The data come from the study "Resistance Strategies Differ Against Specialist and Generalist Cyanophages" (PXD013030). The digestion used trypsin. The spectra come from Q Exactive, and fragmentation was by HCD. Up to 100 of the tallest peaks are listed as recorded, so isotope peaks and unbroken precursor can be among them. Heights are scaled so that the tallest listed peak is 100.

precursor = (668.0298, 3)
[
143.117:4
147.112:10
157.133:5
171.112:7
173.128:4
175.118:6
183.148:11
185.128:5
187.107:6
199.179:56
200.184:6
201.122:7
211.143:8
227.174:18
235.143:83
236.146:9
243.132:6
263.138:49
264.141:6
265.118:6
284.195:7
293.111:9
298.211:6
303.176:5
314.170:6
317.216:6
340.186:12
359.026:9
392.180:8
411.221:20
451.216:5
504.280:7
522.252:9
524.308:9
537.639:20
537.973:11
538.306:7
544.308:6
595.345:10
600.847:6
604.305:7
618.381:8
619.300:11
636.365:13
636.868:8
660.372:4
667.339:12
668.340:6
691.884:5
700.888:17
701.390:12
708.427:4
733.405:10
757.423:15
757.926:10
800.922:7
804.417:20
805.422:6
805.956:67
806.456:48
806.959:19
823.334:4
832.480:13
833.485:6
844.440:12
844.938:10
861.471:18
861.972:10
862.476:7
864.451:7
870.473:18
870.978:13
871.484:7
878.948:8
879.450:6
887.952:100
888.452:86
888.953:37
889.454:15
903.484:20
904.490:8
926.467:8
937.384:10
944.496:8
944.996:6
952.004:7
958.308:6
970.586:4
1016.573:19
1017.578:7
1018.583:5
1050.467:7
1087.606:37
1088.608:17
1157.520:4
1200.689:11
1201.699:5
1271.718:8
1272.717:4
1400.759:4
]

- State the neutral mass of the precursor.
  2001.068 Da [(m/z − 1.00728) × 3].

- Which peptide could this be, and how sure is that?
    VYEPLEAIALVK(+57.02)DNATAK (probable)

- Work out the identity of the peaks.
  m/z 147.112: y1
m/z 157.133: AI-CO internal
m/z 183.148: PL-CO internal
m/z 185.128: AI internal
m/z 187.107: y4-NH3^2+
m/z 201.122: y2-NH3
m/z 211.143: PL internal
m/z 235.143: a2
m/z 236.146: a2 M+1
m/z 243.132: LE internal
m/z 263.138: b2
m/z 264.141: b2 M+1
m/z 265.118: YE-CO internal
m/z 284.195: ALV internal
m/z 293.111: YE internal
m/z 298.211: IAL internal
m/z 314.170: LEA internal
m/z 340.186: EPL internal
m/z 392.180: b3
m/z 411.221: PLEA internal
m/z 504.280: y5
m/z 524.308: PLEAI internal
m/z 537.639: y15^3+
m/z 537.973: y15^3+ M+1
m/z 538.306: y15^3+ M+2
m/z 544.308: y10^2+
m/z 595.345: PLEAIA internal
m/z 600.847: y11^2+
m/z 619.300: y6
m/z 636.365: y12^2+
m/z 636.868: y12^2+ M+1
m/z 691.884: y13-H2O^2+
m/z 700.888: y13^2+
m/z 701.390: y13^2+ M+1
m/z 757.423: y14^2+
m/z 757.926: y14^2+ M+1
m/z 804.417: y7
m/z 805.422: y7 M+1
m/z 805.956: y15^2+
m/z 806.456: y15^2+ M+1
m/z 806.959: y15^2+ M+2
m/z 861.471: y16-H2O^2+
m/z 861.972: y16-H2O^2+ M+1
m/z 862.476: y16-H2O^2+ M+2
m/z 870.473: y16^2+
m/z 870.978: y16^2+ M+1
m/z 871.484: y16^2+ M+2
m/z 903.484: y8
m/z 904.490: y8 M+1
m/z 952.004: y17^2+
m/z 1016.573: y9
m/z 1017.578: y9 M+1
m/z 1018.583: y9 M+2
m/z 1087.606: y10
m/z 1088.608: y10 M+1
m/z 1200.689: y11
m/z 1201.699: y11 M+1
m/z 1271.718: y12
m/z 1272.717: y12 M+1
m/z 1400.759: y13